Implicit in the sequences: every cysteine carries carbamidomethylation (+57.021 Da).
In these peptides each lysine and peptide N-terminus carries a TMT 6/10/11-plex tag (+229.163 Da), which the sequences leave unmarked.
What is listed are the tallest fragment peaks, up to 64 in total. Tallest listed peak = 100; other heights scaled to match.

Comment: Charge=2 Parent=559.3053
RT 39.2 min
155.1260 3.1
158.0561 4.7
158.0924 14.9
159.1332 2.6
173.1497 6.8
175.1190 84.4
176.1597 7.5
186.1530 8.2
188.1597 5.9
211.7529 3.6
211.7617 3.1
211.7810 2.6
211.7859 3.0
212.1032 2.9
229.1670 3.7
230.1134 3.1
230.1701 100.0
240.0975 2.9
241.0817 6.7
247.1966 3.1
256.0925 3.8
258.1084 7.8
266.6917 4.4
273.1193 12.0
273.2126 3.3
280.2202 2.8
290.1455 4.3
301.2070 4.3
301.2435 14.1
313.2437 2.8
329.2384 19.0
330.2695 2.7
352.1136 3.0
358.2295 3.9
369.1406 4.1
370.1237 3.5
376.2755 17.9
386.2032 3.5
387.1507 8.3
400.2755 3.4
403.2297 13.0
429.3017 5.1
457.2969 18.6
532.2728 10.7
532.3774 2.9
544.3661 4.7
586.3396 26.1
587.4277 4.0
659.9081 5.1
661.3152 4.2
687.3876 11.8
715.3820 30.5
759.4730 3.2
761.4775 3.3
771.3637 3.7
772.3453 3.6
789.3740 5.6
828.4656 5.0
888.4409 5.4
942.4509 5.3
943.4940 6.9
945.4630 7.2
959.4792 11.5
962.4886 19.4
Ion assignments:
y1 +R 175.12
y2 +D 290.15
y3 +I 403.23
y4 +E 532.27
y5 +E 661.32
y6 +Q 789.37
b1 +V 329.24
b2 +Q 457.30
b3 +E 586.34
b4 +E 715.38
b5 +I 828.47
b6 +D 943.49
y1-NH3 158.09
y2-NH3 273.12
y3-NH3 386.20
y6-H2O 771.36
y6-NH3 772.35
a1 301.24
a2 429.30
a4 687.39
int. QE-CO 230.11
int. QE-H2O 240.10
int. QE 258.11
int. QEE-H2O 369.14
int. QEE 387.15
whole tag 230.17
Assignment: VQEEIDR - very high, 99%
Precursor mass error: -1.6 ppm
Backbone bonds with an ion: 6 of 6

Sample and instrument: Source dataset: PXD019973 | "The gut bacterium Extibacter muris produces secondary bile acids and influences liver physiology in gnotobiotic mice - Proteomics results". The sample derives from Mus musculus. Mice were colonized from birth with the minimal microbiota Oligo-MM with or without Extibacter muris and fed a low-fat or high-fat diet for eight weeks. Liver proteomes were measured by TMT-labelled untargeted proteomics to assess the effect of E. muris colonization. The proteins were cleaved with trypsin. MS instrument: Q Exactive HF.